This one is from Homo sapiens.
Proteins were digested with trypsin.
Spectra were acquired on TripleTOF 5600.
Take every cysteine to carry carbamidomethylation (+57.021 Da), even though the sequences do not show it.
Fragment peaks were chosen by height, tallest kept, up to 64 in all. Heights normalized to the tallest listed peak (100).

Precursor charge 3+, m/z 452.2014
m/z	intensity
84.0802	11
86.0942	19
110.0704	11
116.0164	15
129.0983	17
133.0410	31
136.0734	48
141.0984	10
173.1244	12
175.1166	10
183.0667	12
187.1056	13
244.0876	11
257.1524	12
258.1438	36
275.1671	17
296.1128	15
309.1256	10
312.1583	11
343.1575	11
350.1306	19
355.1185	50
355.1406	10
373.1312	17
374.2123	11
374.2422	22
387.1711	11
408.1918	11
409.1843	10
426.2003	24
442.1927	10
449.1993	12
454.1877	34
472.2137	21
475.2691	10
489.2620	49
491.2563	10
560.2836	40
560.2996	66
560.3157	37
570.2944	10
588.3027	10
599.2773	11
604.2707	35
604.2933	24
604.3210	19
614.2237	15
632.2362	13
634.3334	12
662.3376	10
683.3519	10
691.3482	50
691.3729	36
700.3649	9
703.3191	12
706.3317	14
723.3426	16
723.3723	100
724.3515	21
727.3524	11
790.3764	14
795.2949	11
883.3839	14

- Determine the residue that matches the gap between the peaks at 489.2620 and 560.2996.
  The gap equals 71.0376 and corresponds to alanine (A), which has a residue mass of 71.0371.

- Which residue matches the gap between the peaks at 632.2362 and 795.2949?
  The gap equals 163.0587 and corresponds to tyrosine (Y), which has a residue mass of 163.0633.

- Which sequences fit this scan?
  {"EAGDVCYADVQK": "almost certain"}

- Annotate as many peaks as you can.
  84.0802 -> K-NH3 immonium, 133.0410 -> C(cam) immonium, 136.0734 -> Y immonium, 258.1438 -> y2-NH3, 275.1671 -> y2, 343.1575 -> int(DVQ), 350.1306 -> int(YAD), 355.1185 -> b4-H2O, 373.1312 -> b4, 374.2422 -> y3, 409.1843 -> y11³⁺, 442.1927 -> y7²⁺, 449.1993 -> int(YADV), 454.1877 -> b5-H2O, 489.2620 -> y4, 560.2996 -> y5, 604.2707 -> y11-H2O²⁺, 614.2237 -> b6-H2O, 632.2362 -> b6, 706.3317 -> y6-NH3, 723.3723 -> y6, 795.2949 -> b7, 883.3839 -> y7